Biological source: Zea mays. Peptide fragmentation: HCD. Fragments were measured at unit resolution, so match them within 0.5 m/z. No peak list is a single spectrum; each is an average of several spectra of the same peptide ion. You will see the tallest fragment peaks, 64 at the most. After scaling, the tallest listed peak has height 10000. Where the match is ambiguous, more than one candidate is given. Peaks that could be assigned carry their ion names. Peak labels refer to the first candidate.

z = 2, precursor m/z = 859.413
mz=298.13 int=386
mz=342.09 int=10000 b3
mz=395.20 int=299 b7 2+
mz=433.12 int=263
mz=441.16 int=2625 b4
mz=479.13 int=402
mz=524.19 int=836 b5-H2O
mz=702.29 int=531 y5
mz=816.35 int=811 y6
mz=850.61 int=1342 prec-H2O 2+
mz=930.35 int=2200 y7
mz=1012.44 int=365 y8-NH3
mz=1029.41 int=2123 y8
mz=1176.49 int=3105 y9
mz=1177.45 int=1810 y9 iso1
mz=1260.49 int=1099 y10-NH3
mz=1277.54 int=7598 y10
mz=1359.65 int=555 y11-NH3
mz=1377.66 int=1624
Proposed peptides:
* GFHVTFVNNEFNHR (confidence 99%)
Monoisotopic mass: 1716.8121 Da